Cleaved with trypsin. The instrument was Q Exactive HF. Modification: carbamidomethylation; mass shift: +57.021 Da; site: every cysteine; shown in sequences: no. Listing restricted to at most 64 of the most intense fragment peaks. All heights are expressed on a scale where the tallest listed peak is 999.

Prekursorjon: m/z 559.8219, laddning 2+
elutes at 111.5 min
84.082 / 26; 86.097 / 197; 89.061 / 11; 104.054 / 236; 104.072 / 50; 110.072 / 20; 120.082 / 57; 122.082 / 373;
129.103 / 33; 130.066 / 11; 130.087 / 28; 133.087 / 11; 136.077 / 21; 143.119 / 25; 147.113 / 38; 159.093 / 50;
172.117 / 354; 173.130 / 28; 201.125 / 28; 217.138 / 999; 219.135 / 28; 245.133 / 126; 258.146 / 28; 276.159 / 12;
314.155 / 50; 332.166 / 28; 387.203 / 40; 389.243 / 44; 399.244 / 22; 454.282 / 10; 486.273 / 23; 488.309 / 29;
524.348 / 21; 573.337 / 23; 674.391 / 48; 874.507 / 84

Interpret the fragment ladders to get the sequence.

Precursor: m/z 559.8219; charge: 2+; neutral mass: 1117.629 Da.

Stepping through the y ions from the C-terminus, beginning from water plus a proton (19.018):
y1 147.113: +128.095 = K
y2 276.159: +129.046 = E
y3 389.243: +113.084 = L/I
y4 488.309: +99.066 = V
y5 674.391: +186.082 = W
y7 874.507: +200.116 = a gap that may be L/I + S, or T + V (this step gives no order)
Going from the last y ion to the whole peptide (MH+): 244.13 = a gap that may be F + P, or L/I + M (this step gives no order)

The b ions, taken from the N-terminus, build up from a proton (1.007):
b2 245.133: +244.126 = a gap that may be F + P, or L/I + M (this step gives no order)
b3 332.166: +87.033 = S

b 332.166 plus y 674.391 differs from the neutral mass plus two protons by 113.09 = L/I

That gives [gap 244.126]SLWVLEK; these steps do not settle the rest. L is written for L/I.

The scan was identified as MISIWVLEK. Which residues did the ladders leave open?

MI accounts for the 244.126 gap (calc. 244.125).
Whole peptide: calculated 1117.621 Da, measured 1117.629.

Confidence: high
Ion assignments:
K-NH3 immonium: 84.082
L/I immonium: 86.097
M immonium: 104.054
y1-H2O: 129.103
y1-NH3: 130.087
y1: 147.113
W immonium: 159.093
int(IS-CO): 173.130
int(IS): 201.125
a2: 217.138
b2: 245.133
y2-H2O: 258.146
y2: 276.159
b3-H2O: 314.155
b3: 332.166
int(SIW): 387.203
y3: 389.243
int(IWV): 399.244
int(SIWV): 486.273
y4: 488.309
y5: 674.391
y7: 874.507